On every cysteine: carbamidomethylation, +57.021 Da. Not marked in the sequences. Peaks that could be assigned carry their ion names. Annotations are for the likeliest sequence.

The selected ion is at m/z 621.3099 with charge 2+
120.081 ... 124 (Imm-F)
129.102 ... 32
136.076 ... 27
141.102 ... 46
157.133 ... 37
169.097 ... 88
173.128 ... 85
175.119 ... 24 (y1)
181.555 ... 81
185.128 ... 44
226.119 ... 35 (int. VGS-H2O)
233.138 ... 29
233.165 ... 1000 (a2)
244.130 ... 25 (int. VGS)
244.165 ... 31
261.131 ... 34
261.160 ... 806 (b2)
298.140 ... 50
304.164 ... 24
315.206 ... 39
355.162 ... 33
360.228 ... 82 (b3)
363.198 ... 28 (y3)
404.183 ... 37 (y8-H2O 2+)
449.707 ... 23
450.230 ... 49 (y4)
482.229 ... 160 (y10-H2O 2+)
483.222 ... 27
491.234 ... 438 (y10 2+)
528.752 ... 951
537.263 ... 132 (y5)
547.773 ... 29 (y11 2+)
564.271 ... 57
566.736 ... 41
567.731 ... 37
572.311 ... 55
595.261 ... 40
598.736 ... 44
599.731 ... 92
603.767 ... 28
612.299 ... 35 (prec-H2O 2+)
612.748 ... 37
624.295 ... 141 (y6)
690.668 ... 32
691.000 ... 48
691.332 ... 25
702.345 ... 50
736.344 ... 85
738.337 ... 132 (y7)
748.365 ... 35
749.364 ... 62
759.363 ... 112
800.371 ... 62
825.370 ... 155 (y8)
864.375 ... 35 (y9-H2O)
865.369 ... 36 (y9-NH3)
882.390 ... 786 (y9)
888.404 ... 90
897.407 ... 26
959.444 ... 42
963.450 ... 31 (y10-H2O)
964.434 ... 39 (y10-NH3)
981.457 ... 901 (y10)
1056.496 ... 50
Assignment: FIVGSNSSSSTR
ID confidence: confident
Not ruled out: none in contention
Modified residues: none | Mass error: +0.4 ppm | Intensity explained: 65% | Protein: Glutamate--cysteine ligase regulatory subunit (Gclm, O09172) | Location: 96-107 | Neutral mass: 1240.605 Da | Peptide ends: one end was not made by the enzyme

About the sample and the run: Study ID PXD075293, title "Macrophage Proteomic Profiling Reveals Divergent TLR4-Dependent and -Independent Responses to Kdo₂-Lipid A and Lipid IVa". The sample under study is from Mus musculus. Recorded for this sample: strain: immortalized bone-marrow-derived macrophages (iBMDM); material: cells; genotype: wild type; treatment: Pam3CSK4 priming then transfected Kdo2-lipid A (double stimulation); time: 6 h priming then 24 h transfection. The digesting enzyme was trypsin. Which instrument and fragmentation? LTQ Orbitrap Elite and HCD.